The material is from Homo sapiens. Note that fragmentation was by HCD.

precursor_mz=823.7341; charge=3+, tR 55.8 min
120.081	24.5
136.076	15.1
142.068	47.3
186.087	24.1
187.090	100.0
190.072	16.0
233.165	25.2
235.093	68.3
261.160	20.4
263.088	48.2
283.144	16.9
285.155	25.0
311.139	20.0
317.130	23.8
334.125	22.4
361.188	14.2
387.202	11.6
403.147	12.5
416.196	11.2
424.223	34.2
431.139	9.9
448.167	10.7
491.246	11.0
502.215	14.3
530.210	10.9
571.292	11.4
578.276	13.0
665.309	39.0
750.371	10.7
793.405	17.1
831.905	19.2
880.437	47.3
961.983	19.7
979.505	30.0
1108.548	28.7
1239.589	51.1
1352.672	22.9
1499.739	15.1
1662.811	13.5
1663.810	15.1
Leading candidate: MMANVFIYFIMEVSKSSSQEK [99%]
Chemical formula: C110H173N25O33S3; Theoretical neutral mass: 2468.1790 Da; Error: +0.6 ppm; Organism: Homo sapiens; Measured neutral mass: 2468.180 Da
Fragment annotation: imm F = 120.081 | imm Y = 136.076 | int AN = 186.087 | int FI-CO = 233.165 | a2 = 235.093 | int FI = 261.160 | b2 = 263.088 | int YF-CO = 283.144 | int ANV = 285.155 | int YF = 311.139 | int MAN = 317.130 | b3 = 334.125 | int NVF = 361.188 | int MANV = 416.196 | int FIY = 424.223 | b4-NH3 = 431.139 | b4 = 448.167 | y4 = 491.246 | b5-NH3 = 530.210 | int FIYF = 571.292 | y5 = 578.276 | y6 = 665.309 | y13^2 = 750.371 | y7 = 793.405 | y14^2 = 831.905 | y8 = 880.437 | y16^2 = 961.983 | y9 = 979.505 | y10 = 1108.548 | y11 = 1239.589 | y12 = 1352.672 | y13 = 1499.739 | y14 = 1662.811 | y14 iso1 = 1663.810